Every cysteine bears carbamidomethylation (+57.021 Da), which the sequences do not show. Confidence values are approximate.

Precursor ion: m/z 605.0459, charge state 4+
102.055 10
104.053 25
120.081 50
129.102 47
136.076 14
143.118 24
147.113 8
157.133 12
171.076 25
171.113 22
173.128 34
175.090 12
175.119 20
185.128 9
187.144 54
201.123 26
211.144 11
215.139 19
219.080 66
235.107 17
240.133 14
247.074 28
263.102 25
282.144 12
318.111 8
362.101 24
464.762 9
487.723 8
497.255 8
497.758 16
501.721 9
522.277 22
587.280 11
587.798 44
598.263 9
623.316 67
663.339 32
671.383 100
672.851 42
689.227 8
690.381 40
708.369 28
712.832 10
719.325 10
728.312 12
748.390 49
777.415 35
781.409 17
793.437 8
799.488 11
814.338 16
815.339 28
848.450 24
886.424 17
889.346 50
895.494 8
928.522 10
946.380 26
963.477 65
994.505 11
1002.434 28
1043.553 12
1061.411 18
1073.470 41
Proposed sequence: SIFHDCELAVAMDEKPSQALR
Estimated probability: 50%
Close rivals: SLFHDCELAVAMDEKPSQALR, 50%
These differ only by I and L, which have the same mass.
Measured neutral mass: 2416.154 Da
Peak labels for the leading candidate: [(175.119, "y1 +R"), (671.383, "y6"), (928.522, "y8 +EK"), (464.762, "y8++"), (1043.553, "y9 +D"), (522.277, "y9++"), (587.798, "y10++ +M"), (623.316, "y11++ +A"), (672.851, "y12++ +V"), (708.369, "y13++ +A"), (201.123, "b2 +SI"), (889.346, "b7"), (1002.434, "b8 +L"), (501.721, "b8++"), (1073.470, "b9 +A"), (173.128, "a2"), (318.111, "int. AMD"), (102.055, "imm E"), (104.053, "imm M"), (120.081, "imm F")]
Looks chimeric with: DMDASPLGFEK, 2+, precursor 605.28. Ions: y1 147.113, b2 247.074, b3 362.101, y6 690.381, y7 777.415, y8 848.450, y9 963.477

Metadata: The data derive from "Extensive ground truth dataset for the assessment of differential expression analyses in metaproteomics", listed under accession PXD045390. Digestion enzyme: trypsin. Which instrument and fragmentation? Orbitrap Exploris 480 and HCD.